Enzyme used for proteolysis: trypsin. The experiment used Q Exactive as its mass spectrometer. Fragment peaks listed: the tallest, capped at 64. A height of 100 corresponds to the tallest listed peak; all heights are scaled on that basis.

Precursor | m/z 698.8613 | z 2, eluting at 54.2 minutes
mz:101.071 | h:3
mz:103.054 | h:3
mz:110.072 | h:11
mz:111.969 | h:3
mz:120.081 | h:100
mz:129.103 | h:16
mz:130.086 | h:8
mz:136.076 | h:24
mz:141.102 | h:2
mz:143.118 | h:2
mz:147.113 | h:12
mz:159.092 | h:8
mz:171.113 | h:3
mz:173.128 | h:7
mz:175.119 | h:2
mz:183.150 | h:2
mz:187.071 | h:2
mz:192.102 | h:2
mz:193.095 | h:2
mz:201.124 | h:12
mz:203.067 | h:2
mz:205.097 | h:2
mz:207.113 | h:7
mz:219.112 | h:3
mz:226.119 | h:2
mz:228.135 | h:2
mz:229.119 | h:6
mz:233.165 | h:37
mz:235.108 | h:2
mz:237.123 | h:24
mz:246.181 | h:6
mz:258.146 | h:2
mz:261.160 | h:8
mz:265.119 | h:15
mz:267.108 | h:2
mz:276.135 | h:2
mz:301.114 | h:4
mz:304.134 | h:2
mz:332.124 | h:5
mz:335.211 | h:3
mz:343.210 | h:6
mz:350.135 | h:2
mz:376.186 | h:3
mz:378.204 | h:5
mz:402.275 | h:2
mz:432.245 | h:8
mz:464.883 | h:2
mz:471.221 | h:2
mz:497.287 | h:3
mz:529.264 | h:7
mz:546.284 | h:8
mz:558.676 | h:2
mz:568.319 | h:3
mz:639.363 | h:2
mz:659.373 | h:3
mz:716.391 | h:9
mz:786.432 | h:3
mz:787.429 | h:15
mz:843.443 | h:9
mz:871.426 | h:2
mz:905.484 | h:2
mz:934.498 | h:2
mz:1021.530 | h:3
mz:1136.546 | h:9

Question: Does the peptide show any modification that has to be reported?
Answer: No, none.

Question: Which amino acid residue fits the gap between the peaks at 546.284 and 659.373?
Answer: Observed difference: 113.089. Matching residue: leucine or isoleucine (L/I). Residue mass: 113.084.

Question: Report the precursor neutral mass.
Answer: 1395.708 Da, found by subtracting 1.00728 from the m/z and multiplying the difference by 2.

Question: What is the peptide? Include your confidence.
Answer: FLDSFAGLNGEVK - 99%

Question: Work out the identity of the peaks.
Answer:
immonium F: 120.08
y1-H2O: 129.10
y1-NH3: 130.09
int(GL-CO): 143.12
y1: 147.11
int(GL): 171.11
int(GE): 187.07
int(LD-CO): 201.12
int(DS): 203.07
int(SF-CO): 207.11
int(FA): 219.11
int(LN): 228.14
int(LD): 229.12
a2: 233.17
int(SF): 235.11
y2: 246.18
b2: 261.16
int(FAG): 276.14
int(NGE): 301.11
int(DSF-H2O): 332.12
int(DSF): 350.14
b3: 376.19
y4: 432.25
y5-NH3: 529.26
y5: 546.28
y6: 659.37
y7: 716.39
y8: 787.43
y9: 934.50
y10: 1021.53
y11: 1136.55

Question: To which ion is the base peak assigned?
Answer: For m/z 120.081, the assignment is immonium F: the immonium ion of phenylalanine.

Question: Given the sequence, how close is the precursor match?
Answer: Calculated m/z: 698.8590; error: +3.3 ppm.

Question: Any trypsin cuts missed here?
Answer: Missed cleavages: none.

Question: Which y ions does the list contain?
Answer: y1, y2, y4, y5, y6, y7, y8, y9, y10 and y11.